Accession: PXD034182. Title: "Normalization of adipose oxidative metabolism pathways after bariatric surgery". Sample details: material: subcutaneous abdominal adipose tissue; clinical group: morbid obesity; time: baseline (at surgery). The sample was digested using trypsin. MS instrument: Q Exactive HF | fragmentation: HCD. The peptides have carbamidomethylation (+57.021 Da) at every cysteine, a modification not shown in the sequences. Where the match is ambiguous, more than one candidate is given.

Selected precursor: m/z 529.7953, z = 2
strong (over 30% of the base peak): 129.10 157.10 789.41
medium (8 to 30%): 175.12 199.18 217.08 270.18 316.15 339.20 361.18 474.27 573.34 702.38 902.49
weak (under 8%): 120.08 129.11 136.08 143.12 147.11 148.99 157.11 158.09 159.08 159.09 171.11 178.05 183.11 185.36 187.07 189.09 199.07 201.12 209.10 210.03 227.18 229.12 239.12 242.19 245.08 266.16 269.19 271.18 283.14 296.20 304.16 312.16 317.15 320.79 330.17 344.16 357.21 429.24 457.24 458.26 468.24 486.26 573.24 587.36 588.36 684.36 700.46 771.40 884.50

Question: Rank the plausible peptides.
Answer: (+43.01)-LISEVIGER
Est. probability: 90%
Alternatives: none

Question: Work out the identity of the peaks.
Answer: 129.10 = a1; 129.11 = imm. R; 143.12 = internal IG-CO; 157.10 = b1; 158.09 = y1-NH3; 159.08 = internal GE-CO; 171.11 = internal IG; 175.12 = y1; 183.11 = internal IS-H2O; 187.07 = internal GE; 189.09 = internal SE-CO; 199.07 = internal SE-H2O; 201.12 = internal IS; 217.08 = internal SE; 229.12 = internal EV; 242.19 = a2; 270.18 = b2; 304.16 = y2; 312.16 = internal ISE-H2O; 316.15 = internal SEV; 330.17 = internal ISE; 339.20 = b3-H2O; 344.16 = y3-NH3; 357.21 = b3; 361.18 = y3; 429.24 = internal ISEV; 457.24 = y4-NH3; 458.26 = a4; 468.24 = b4-H2O; 474.27 = y4; 486.26 = b4; 573.34 = y5; 684.36 = y6-H2O; 702.38 = y6; 771.40 = y7-H2O; 789.41 = y7; 902.49 = y8

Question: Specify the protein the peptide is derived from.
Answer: Glycerol-3-phosphate dehydrogenase [NAD(+)], cytoplasmic (GPD1, P21695), residues 131 to 139.

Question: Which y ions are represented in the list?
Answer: y1, y2, y3, y4, y5, y6, y7 and y8.

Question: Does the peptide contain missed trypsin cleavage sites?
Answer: None were missed.